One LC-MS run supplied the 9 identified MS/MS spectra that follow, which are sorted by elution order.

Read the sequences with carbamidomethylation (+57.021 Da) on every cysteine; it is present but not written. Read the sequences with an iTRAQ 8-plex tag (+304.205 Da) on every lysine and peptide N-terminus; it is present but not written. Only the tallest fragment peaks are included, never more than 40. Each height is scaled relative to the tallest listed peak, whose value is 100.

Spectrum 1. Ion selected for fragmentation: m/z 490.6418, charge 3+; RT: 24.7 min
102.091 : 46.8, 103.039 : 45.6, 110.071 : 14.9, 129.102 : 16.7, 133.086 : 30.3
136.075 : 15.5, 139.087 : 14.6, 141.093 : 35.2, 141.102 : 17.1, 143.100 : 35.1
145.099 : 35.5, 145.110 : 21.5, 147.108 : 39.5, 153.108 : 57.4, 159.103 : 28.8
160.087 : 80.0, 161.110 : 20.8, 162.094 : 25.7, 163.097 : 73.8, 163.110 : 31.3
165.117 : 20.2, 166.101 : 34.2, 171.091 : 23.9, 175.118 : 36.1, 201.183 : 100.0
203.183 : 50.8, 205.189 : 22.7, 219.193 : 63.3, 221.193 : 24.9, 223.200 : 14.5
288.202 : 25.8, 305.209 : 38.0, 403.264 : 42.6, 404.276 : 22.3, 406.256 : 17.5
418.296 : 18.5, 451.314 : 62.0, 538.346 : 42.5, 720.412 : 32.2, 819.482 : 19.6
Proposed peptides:
  TIGSGVISK (90%)
Precursor error: -2.6 ppm | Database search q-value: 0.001 | Protein: Elongation factor Tu (tuf, B0JSE0)
Marked peaks:
| m/z | ion |
|---|---|
| 451.314 | y(1) |
| 538.346 | y(2) |
| 305.209 | whole tag |
| 720.412 | b(5) |
| 819.482 | b(6) |
| 406.256 | b(1) |

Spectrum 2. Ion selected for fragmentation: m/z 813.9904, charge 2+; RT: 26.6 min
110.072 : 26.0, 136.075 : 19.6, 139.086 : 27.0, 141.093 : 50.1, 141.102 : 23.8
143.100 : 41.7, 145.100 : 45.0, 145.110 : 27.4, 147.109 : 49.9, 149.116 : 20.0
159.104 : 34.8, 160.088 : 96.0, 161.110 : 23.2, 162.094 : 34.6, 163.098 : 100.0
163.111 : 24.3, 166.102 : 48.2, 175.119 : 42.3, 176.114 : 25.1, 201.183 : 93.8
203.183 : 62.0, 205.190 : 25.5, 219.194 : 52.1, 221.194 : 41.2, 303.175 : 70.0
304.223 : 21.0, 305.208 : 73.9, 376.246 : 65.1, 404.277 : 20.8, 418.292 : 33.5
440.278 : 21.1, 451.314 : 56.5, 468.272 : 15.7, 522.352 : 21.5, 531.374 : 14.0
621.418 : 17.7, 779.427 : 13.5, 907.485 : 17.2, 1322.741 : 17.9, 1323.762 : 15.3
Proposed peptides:
  AAGGFAQVVAK (90%)
Precursor error: -3.2 ppm | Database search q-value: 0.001 | Protein: Large ribosomal subunit protein uL2 (rplB, B0JI00)
Marked peaks:
| m/z | ion |
|---|---|
| 305.208 | whole tag |
| 376.246 | b(1) |
| 451.314 | y(1) |
| 522.352 | y(2) |
| 621.418 | y(3) |
| 907.485 | b(7) |
| 779.427 | b(6) |

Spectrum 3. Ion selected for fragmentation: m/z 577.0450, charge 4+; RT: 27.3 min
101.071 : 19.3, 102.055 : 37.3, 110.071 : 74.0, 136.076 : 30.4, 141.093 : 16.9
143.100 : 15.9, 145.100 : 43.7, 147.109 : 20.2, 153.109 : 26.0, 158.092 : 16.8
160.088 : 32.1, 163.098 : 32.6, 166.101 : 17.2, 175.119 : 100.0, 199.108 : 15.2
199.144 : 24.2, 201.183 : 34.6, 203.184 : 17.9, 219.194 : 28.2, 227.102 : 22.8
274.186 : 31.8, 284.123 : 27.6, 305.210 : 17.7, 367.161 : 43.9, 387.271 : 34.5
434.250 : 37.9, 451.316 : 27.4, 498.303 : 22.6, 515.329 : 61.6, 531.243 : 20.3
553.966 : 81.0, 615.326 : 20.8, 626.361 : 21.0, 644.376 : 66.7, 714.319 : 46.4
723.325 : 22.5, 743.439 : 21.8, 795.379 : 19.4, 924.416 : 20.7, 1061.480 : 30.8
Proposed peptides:
  EYTDEHPEGTVVEQLVR (90%)
Precursor error: -1.4 ppm | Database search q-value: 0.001 | Protein: Protein GrpE (grpE, B0JN66)
Marked peaks:
| m/z | ion |
|---|---|
| 175.119 | y(1) |
| 110.071 | immonium H |
| 644.376 | y(5) |
| 515.329 | y(4) |
| 434.250 | b(1) |
| 102.055 | immonium E |
| 387.271 | y(3) |
| 274.186 | y(2) |
| 1061.480 | b(6)-H2O |
| 136.076 | immonium Y |
| 284.123 | int. PEG |
| 199.144 | int. VV |
| 227.102 | int. PE |
| 498.303 | y(4)-NH3 |
| 723.325 | b(10)-H2O++ |
| 743.439 | y(6) |
| 626.361 | y(5)-H2O |
| 924.416 | b(5)-H2O |
| 531.243 | b(6)-H2O++ |
| 795.379 | b(4)-H2O |
| 101.071 | immonium Q |
| 305.210 | whole tag |
| 158.092 | y(1)-NH3 |
| 199.108 | int. PE-CO |

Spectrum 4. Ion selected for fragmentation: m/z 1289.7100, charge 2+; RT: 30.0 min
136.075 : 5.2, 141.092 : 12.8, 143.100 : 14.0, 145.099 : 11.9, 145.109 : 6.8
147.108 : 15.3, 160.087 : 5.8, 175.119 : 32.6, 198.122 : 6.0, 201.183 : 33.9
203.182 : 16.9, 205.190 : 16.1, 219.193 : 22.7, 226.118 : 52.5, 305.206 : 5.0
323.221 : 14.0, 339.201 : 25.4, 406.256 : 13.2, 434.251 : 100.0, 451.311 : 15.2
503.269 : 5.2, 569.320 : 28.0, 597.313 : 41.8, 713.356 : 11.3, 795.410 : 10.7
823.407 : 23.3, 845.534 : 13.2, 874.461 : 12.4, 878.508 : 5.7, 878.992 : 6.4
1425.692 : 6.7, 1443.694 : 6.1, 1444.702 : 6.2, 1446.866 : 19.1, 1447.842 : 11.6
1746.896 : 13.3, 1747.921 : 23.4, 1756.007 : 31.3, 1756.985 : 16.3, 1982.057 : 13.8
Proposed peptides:
  EYPEPPDFIANRPPTVK (90%)
Precursor error: +0.1 ppm | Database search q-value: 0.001 | Protein: DUF1823 domain-containing protein (MAE_35760, B0JNG8)
Marked peaks:
| m/z | ion |
|---|---|
| 434.251 | b(1) |
| 597.313 | b(2) |
| 1756.007 | y(13) |
| 569.320 | a(2) |
| 823.407 | b(4) |
| 1446.866 | y(10) |
| 451.311 | y(1) |
| 1982.057 | y(15) |
| 845.534 | y(5) |
| 406.256 | a(1) |
| 795.410 | a(4) |
| 878.508 | y(13)++ |
| 136.075 | immonium Y |

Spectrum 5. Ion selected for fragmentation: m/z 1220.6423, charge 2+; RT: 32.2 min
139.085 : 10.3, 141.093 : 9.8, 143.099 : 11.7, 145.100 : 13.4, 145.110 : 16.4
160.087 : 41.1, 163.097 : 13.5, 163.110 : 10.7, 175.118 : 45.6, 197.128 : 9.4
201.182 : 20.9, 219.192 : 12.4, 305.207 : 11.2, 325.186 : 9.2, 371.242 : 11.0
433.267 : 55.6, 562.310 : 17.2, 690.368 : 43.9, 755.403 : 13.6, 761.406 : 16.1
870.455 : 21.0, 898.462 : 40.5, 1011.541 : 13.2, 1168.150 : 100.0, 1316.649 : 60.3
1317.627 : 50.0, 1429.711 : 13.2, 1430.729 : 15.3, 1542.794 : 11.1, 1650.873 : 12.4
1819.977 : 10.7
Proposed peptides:
  QEQAHLLGYSTYAEVSLAR (90%)
Precursor error: -0.0 ppm | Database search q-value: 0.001 | Protein: oligopeptidase A (MAE_12310, B0JT09)
Marked peaks:
| m/z | ion |
|---|---|
| 1316.649 | y(12) |
| 433.267 | b(1) |
| 175.118 | y(1) |
| 690.368 | b(3) |
| 898.462 | b(5) |
| 562.310 | b(2) |
| 761.406 | b(4) |
| 1429.711 | y(13) |
| 1011.541 | b(6) |
| 1542.794 | y(14) |

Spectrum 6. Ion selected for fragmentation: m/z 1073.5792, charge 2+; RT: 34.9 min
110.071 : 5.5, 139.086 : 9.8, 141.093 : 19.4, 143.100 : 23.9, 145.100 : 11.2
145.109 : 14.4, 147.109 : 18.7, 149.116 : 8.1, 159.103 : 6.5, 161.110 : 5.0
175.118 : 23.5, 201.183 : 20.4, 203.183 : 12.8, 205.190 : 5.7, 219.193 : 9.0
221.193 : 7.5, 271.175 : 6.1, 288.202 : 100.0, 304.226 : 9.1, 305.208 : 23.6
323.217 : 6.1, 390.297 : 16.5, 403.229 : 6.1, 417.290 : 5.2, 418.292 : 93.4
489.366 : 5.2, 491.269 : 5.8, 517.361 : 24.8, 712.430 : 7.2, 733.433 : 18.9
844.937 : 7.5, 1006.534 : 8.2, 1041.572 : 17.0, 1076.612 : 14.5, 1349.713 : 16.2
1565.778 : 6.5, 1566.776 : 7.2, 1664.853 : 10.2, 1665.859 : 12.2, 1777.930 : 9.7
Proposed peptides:
  IVTDGTDNHLM(ox)LLDLR (90%)
Precursor error: +1.5 ppm | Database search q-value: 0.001 | Protein: Serine hydroxymethyltransferase (glyA, B0JPX8)
Marked peaks:
| m/z | ion |
|---|---|
| 288.202 | y(2) |
| 418.292 | b(1) |
| 517.361 | b(2) |
| 175.118 | y(1) |
| 733.433 | b(4) |
| 1041.572 | prec-CH4SO++ |
| 390.297 | a(1) |
| 1349.713 | y(12)-CH4SO |
| 1076.612 | y(9)-CH4SO |
| 1665.859 | y(15)-CH4SO iso1 |
| 1664.853 | y(15)-CH4SO |
| 1006.534 | b(7) |
| 712.430 | y(6)-CH4SO |
| 1566.776 | y(14)-CH4SO iso1 |
| 1565.778 | y(14)-CH4SO |
| 271.175 | y(2)-NH3 |
| 403.229 | y(3) |
| 110.071 | immonium H |
| 489.366 | a(2) |

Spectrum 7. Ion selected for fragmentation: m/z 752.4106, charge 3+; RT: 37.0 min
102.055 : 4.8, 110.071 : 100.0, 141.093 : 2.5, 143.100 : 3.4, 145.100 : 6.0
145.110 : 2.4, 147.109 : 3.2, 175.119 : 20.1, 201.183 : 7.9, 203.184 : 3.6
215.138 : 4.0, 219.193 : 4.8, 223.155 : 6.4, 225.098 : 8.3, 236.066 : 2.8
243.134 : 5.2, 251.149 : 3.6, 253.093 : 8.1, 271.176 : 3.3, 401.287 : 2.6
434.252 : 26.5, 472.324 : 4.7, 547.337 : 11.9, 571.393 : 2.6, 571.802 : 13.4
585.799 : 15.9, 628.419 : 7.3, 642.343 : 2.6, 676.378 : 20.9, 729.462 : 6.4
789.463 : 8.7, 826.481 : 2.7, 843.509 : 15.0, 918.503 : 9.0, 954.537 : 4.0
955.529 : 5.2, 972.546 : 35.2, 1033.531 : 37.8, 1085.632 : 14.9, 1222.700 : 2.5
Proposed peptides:
  EIELEDHIENTGVALIR (99%)
Precursor error: -0.5 ppm | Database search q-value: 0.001 | Protein: Chaperonin GroEL (groEL1, B0JUI2)
Marked peaks:
| m/z | ion |
|---|---|
| 110.071 | immonium H |
| 1033.531 | b(6) |
| 972.546 | y(9) |
| 434.252 | b(1) |
| 676.378 | b(3) |
| 175.119 | y(1) |
| 585.799 | b(7)++ |
| 843.509 | y(8) |
| 1085.632 | y(10) |
| 547.337 | b(2) |
| 918.503 | b(5) |
| 789.463 | b(4) |
| 225.098 | int. DH-CO |
| 253.093 | int. DH |
| 628.419 | y(6) |
| 223.155 | int. HI-CO |
| 729.462 | y(7) |
| 243.134 | int. IE |
| 955.529 | y(9)-NH3 |
| 102.055 | immonium E |
| 472.324 | y(4) |
| 954.537 | y(9)-H2O |
| 215.138 | int. IE-CO |
| 251.149 | int. HI |
| 271.176 | y(2)-NH3 |
| 826.481 | y(8)-NH3 |
| 571.393 | y(5) |
| 642.343 | b(8)++ |
| 401.287 | y(3) |
| 1222.700 | y(11) |

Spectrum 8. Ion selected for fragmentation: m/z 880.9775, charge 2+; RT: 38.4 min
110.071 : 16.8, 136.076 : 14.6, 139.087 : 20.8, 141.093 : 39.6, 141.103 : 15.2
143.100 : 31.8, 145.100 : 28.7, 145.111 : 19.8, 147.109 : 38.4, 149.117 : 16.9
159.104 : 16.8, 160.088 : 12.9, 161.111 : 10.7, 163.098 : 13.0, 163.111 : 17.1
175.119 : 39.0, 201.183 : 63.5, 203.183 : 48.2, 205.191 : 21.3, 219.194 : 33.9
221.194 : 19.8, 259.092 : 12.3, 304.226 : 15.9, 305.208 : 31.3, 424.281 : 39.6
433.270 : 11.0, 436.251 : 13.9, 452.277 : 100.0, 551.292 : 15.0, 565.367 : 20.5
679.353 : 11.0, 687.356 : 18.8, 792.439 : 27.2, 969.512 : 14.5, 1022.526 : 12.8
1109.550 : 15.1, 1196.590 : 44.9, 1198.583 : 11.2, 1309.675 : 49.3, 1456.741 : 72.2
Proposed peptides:
  FLSSTEIQTAFGR (99%)
Precursor error: -0.4 ppm | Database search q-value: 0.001 | Protein: Phycocyanin alpha subunit (cpcA1, B0JHB6)
Marked peaks:
| m/z | ion |
|---|---|
| 452.277 | b(1) |
| 1309.675 | y(12) |
| 1196.590 | y(11) |
| 424.281 | a(1) |
| 175.119 | y(1) |
| 792.439 | y(7) |
| 565.367 | b(2) |
| 1109.550 | y(10) |
| 551.292 | y(5) |
| 969.512 | b(6) |
| 1022.526 | y(9) |
| 679.353 | y(6) |

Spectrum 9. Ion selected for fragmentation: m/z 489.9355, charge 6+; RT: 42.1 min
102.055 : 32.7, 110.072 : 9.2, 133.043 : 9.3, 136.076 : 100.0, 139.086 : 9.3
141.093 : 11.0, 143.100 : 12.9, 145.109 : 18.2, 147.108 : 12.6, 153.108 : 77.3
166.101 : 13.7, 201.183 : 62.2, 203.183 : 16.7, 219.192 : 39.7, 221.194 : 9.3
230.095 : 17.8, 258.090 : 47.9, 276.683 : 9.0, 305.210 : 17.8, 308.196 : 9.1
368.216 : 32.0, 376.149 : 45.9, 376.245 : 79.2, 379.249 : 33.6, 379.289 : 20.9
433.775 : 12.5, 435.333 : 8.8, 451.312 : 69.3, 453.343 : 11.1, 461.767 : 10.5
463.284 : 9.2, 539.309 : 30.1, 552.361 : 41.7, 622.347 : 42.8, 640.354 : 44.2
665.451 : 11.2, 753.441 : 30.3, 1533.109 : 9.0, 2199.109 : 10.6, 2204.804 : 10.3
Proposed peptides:
  AYTLPPLPYDYTALEPCITK (90%)
Precursor error: -0.6 ppm | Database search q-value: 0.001 | Protein: Superoxide dismutase (sodB, B0JGF5)
Marked peaks:
| m/z | ion |
|---|---|
| 136.076 | immonium Y |
| 376.245 | b(1) |
| 451.312 | y(1) |
| 258.090 | int. PC |
| 376.149 | int. PYD |
| 640.354 | b(3) |
| 622.347 | b(3)-H2O |
| 552.361 | y(2) |
| 102.055 | immonium E |
| 753.441 | b(4) |
| 539.309 | b(2) |
| 230.095 | int. PC-CO |
| 305.210 | whole tag |
| 665.451 | y(3) |
| 461.767 | y(5)++ |
| 133.043 | immonium C(cam) |
| 308.196 | int. LPP |
| 276.683 | y(2)++ |

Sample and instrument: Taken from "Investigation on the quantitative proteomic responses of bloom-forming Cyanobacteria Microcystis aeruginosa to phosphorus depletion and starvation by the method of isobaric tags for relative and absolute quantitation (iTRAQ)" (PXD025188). Sample origin: Microcystis aeruginosa. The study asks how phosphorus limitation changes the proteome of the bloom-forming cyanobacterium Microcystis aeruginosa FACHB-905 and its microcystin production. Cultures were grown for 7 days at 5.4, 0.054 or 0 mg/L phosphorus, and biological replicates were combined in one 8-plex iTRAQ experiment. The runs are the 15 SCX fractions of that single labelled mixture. Recorded for this sample: strain: FACHB-905; material: cells; medium: BG-11 with varied phosphorus; time: 7 days; mixed conditions: phosphorus 5.4 mg/L (2 replicates), 0.054 mg/L (3 replicates), 0 mg/L (3 replicates); fraction: SCX fraction 10. Protein cleavage by trypsin. The instrument in this experiment was Q Exactive HF; ions were fragmented by HCD.